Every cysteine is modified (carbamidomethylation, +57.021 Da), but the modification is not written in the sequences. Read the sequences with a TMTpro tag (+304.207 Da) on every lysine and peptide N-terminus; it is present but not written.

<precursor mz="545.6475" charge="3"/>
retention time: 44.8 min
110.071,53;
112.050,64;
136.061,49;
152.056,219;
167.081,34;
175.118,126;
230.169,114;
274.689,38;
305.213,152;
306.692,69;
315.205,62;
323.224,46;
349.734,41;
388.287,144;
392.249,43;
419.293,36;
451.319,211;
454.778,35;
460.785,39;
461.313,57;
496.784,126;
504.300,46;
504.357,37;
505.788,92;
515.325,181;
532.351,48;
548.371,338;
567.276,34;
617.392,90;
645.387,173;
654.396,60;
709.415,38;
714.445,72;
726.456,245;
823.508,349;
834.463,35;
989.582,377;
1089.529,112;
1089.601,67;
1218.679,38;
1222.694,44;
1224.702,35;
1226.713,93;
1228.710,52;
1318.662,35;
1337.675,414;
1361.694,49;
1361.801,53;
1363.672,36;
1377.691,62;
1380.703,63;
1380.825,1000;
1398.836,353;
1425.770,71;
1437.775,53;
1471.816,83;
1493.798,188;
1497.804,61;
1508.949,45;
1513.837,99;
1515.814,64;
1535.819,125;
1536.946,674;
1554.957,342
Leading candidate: RAPPPPS[Phospho]PK
Reliability: 0.99
Elemental formula: C59[13C]14H122N15[15N]4O20P
Theoretical neutral mass: 1633.9202 Da
Backbone bonds with an ion: 8 of 8
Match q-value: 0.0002
Source protein: Protein cordon-bleu (Cobl, Q5NBX1)
Residues whose order the peaks leave open: none
Assignments: 274.69 y2++ | 305.21 intact tag | 306.69 b3-NH3++ | 315.21 b3++ | 451.32 y1 | 454.78 y6-H3PO4++ | 460.79 b6++ | 461.31 b1 | 504.36 a2 | 515.33 b2-NH3 | 532.35 b2 | 548.37 y2 | 617.39 y3-H3PO4 | 714.45 y4-H3PO4 | 726.46 b4 | 823.51 b5 | 989.58 b7-H3PO4

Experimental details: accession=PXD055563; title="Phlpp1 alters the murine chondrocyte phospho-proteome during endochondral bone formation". The analysed material came from Mus musculus. Experimental condition: material: chondrocytes; extract: phosphopeptide enriched (Fe-NTA); fraction: 01. Protein cleavage by trypsin. Spectrometer: Orbitrap Fusion Lumos.